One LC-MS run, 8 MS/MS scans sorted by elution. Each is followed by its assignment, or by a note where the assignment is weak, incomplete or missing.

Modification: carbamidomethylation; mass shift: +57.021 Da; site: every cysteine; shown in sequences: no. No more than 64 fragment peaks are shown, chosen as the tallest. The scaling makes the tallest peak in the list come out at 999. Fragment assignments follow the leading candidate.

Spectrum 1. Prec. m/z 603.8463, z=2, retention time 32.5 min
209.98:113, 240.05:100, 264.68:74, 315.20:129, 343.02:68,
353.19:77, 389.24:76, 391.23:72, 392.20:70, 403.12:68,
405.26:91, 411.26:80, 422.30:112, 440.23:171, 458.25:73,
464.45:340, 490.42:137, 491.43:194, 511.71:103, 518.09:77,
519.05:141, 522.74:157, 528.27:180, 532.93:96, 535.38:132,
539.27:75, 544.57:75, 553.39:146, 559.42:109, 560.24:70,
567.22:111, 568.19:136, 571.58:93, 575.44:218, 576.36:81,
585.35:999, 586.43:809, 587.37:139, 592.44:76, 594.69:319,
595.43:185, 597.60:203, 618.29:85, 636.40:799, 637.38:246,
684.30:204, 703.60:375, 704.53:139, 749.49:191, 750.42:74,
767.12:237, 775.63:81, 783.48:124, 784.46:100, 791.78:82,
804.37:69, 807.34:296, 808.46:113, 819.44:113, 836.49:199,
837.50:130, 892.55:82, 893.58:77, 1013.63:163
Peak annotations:
ion	m/z
y6	636.40
prec-H2O²⁺	594.69
y6 13C	637.38
y11²⁺	575.44
y8	836.49
y7	749.49
b5-H2O	440.23
b6-H2O	553.39
y10²⁺	519.05
y8 13C	837.50
y3	315.20
y8-NH3	819.44
b3-H2O	240.05
b6	571.58
b9	892.55
b4-H2O	353.19
y5	539.27
y7 13C	750.42
b5	458.25
Top hit: GLSLSIPSHPAK
Certainty: secure, 99%
PTMs: none
Intensity explained: 31%

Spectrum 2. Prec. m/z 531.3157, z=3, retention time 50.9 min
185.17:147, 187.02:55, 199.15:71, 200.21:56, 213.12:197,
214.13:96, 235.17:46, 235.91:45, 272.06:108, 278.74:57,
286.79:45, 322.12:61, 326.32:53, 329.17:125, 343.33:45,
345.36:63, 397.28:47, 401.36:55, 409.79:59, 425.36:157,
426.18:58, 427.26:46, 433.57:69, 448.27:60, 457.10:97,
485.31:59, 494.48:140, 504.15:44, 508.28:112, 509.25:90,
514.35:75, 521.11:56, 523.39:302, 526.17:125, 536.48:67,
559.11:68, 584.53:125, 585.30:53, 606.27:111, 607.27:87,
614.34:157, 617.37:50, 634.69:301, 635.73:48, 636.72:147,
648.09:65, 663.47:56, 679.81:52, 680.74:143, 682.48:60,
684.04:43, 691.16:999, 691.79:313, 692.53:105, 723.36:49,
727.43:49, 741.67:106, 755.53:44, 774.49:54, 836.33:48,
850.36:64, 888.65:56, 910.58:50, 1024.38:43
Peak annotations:
ion	m/z
b2	213.12
b4	425.36
a2	185.17
b9²⁺	494.48
b5	526.17
y10²⁺	584.53
y4	508.28
y7²⁺	409.79
b4 13C	426.18
b7	774.49
b3	326.32
Top hit: VLIVTTFGRPGYLR
Certainty: uncertain, 50%

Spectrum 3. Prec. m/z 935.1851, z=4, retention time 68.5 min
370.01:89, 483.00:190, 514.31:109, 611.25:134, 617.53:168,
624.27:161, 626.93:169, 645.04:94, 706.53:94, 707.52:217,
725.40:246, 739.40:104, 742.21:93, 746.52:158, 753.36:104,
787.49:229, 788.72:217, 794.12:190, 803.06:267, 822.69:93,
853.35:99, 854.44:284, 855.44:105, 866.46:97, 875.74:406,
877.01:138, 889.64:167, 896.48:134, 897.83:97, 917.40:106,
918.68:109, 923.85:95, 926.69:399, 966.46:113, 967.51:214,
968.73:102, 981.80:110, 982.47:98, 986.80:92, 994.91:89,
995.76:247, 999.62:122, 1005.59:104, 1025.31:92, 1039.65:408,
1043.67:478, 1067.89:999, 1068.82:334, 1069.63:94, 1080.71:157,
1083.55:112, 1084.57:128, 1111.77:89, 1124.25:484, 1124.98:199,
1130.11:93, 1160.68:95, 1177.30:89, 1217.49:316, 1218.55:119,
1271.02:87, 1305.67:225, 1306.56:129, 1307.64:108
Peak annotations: no assignments
Top hit: not identified

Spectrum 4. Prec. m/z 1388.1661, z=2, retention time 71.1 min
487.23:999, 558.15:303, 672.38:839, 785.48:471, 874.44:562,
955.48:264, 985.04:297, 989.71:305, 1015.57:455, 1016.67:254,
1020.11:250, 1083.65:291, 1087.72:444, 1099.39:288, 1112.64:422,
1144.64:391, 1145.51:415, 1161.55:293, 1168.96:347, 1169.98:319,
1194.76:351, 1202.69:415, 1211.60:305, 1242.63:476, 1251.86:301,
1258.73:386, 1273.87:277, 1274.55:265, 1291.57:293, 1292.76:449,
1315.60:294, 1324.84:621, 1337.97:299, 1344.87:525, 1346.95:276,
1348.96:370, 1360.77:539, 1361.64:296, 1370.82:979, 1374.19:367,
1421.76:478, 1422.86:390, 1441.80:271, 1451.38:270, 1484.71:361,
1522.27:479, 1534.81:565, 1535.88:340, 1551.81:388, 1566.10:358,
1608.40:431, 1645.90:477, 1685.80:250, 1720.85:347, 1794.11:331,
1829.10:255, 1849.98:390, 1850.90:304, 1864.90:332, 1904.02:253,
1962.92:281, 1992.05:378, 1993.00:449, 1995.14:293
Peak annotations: no assignments
Top hit: unassigned

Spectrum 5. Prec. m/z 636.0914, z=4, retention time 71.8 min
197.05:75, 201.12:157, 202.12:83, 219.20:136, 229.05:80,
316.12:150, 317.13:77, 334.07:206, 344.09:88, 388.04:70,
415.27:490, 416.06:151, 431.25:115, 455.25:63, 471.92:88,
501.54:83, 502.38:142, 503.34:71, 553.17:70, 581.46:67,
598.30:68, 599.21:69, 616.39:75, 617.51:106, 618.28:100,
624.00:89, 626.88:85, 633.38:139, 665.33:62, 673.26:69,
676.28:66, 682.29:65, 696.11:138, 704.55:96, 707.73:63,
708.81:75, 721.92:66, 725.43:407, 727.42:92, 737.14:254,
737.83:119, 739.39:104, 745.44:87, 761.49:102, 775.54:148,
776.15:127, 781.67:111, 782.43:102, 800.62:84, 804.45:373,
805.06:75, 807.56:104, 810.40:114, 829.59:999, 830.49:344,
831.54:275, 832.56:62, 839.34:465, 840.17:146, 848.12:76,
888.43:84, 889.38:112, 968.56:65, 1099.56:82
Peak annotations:
ion	m/z
b7	829.59
b7²⁺	415.27
b16²⁺	839.34
b7 13C	830.49
y22³⁺	737.14
b3-NH3	316.12
b15²⁺	810.40
b17²⁺	889.38
y18-H2O²⁺	848.12
b5-H2O	599.21
y15²⁺	682.29
Top hit: M(ox)KGRQLVMMSLGSAIGTGLFVGSGK
Certainty: uncertain, 40%

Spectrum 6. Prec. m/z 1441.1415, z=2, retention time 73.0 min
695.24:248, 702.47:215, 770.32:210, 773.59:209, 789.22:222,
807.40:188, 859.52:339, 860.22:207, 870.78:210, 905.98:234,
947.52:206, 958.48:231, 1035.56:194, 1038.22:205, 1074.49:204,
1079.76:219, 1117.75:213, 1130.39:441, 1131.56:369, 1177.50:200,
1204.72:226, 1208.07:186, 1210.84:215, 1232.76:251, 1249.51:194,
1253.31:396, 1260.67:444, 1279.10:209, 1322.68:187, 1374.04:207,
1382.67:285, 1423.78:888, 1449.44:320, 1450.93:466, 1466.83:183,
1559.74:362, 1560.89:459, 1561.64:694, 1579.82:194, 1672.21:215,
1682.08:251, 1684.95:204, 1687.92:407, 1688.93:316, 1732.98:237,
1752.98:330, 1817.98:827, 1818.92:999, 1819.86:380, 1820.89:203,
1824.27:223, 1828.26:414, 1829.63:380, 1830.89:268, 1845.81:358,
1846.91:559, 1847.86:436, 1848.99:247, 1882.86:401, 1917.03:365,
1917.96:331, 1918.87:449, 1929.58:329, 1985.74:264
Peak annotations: no assignments
Top hit: no peptide assigned

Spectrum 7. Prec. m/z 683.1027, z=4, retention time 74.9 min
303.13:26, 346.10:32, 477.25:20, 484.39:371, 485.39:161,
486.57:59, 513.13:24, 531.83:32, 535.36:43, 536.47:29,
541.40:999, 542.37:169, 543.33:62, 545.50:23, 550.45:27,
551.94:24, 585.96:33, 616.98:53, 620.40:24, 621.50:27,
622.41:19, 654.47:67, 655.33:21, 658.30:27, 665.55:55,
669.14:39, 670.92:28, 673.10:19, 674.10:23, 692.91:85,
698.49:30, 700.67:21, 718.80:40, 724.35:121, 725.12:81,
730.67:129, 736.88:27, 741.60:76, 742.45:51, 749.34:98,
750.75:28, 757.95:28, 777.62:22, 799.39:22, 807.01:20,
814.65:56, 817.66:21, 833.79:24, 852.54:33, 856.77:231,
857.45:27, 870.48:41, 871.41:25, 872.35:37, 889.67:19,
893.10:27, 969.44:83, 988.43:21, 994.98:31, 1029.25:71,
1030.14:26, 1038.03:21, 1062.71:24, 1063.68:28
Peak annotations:
ion	m/z
y5	541.40
y4	484.39
b15²⁺	856.77
y5 13C	542.37
y4 13C	485.39
b20³⁺	749.34
y7	741.60
y6	654.47
y8	870.48
y8 13C	871.41
b18²⁺	1038.03
y6 13C	655.33
b14²⁺	807.01
Top hit: RNPGEAEFHQAVFEVFESLGPVLR isolated at M+1
Certainty: probable, 90%
PTMs: none
Intensity explained: 54%

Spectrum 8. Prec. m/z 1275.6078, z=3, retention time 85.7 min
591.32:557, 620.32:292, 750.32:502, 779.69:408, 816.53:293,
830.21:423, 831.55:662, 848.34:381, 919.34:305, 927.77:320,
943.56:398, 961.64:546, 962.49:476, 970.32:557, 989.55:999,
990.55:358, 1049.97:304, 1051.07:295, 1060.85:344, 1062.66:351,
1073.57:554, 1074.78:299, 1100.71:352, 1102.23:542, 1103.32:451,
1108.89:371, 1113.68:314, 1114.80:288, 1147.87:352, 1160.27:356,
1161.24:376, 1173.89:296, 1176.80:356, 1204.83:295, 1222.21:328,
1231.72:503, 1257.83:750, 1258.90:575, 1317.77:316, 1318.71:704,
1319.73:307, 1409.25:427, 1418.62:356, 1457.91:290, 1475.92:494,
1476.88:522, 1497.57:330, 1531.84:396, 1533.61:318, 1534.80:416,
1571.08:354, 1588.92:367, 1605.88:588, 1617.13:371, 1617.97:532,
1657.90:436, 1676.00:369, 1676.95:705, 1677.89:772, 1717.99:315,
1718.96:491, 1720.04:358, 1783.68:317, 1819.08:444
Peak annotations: no assignments
Top hit: none found

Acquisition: The analysed material came from Cutibacterium granulosum DSM 20700. Enzyme used for proteolysis: trypsin. The instrument in this experiment was Orbitrap Fusion Lumos; ions were fragmented by CID. MS2 resolution: low (0.5 m/z tolerance).